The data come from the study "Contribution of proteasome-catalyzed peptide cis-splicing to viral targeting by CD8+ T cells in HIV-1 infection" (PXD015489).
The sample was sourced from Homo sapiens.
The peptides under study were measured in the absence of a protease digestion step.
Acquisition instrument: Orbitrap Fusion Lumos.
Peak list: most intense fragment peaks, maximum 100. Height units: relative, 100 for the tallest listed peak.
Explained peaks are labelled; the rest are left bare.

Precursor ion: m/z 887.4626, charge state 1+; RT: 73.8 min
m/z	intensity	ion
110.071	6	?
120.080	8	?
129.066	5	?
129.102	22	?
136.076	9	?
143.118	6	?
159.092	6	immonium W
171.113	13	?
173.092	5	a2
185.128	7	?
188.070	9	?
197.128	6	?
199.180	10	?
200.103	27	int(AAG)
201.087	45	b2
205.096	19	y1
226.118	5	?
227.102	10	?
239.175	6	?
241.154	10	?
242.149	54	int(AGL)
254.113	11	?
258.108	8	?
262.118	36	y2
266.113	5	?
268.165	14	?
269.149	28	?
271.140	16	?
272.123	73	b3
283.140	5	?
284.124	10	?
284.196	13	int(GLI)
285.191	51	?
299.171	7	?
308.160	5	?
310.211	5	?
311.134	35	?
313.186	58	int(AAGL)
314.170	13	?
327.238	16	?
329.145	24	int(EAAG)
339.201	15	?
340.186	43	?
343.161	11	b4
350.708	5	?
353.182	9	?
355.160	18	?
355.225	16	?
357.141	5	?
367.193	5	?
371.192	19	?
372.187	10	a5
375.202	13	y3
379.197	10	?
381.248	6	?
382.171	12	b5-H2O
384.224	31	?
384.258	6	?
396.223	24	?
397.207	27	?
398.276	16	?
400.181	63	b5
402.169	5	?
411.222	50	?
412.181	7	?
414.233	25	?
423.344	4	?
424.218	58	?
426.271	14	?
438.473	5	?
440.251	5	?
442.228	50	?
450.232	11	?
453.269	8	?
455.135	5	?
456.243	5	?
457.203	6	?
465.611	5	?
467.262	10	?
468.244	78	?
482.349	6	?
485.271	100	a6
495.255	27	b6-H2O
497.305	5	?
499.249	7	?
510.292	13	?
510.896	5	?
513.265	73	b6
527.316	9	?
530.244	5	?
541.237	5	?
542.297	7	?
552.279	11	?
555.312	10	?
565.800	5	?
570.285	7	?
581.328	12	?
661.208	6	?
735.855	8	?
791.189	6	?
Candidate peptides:
1. AEAAGLIGW, 99%
PTMs: none
Elemental formula: C41H62N10O12
Calculated mass: 886.4549 Da
Error: +0.5 ppm
Protein: Nucleolar pre-ribosomal-associated protein 1 (URB1, O60287)
Position in protein: 2116-2124
Residues the ladder does not order: A1-E2